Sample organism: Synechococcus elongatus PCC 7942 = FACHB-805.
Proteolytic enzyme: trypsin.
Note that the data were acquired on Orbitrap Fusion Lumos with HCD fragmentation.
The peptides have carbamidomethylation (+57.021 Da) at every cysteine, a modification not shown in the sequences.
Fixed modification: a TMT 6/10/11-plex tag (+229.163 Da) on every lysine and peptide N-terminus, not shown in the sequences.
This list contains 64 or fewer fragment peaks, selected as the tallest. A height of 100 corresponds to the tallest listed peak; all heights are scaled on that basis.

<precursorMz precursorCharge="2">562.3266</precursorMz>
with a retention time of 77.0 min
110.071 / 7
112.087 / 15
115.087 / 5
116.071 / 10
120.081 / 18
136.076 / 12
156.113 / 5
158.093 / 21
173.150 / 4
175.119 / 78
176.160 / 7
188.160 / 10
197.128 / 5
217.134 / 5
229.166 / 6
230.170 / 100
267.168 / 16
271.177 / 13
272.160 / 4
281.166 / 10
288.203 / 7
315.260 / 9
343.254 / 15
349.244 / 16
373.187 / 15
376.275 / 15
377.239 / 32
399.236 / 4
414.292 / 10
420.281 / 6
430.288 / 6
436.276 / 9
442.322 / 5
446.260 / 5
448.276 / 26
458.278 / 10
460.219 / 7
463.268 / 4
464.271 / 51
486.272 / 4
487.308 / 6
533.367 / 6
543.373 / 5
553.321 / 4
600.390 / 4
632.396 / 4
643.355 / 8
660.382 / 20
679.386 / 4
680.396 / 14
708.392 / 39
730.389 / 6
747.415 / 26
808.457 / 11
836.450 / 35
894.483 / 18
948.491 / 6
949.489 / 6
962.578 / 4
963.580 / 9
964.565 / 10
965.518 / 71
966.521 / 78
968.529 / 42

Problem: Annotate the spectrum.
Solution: 175.119 is y1+ +R, 288.203 is y2+ +I, 660.382 is y5+ +PFQ, 747.415 is y6+ +S, 377.239 is b1+ +F, 464.271 is b2+ +S, 708.392 is b4+ +PF, 836.450 is b5+ +Q, 158.093 is y1-NH3+, 271.177 is y2-NH3+, 399.236 is y3-NH3+, 643.355 is y5-NH3+, 730.389 is y6-NH3+, 446.260 is b2-H2O+, 349.244 is a1+, 436.276 is a2+, 680.396 is a4+, 808.457 is a5+, 553.321 is parent-H2O++, 373.187 is internal PFQ, 460.219 is internal SPFQ, 486.272 is internal PFQI, 112.087 is R-NH3 immonium, 120.081 is F immonium, 230.170 is cleaved tag

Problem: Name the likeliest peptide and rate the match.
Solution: FSPFQIR [firm, 98%]

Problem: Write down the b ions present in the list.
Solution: b1, b2, b4 and b5.

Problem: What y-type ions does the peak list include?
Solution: y1, y2, y5 and y6.

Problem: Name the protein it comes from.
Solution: Uncharacterized protein (Synpcc7942_0237, Q31RQ0), residues 115 to 121.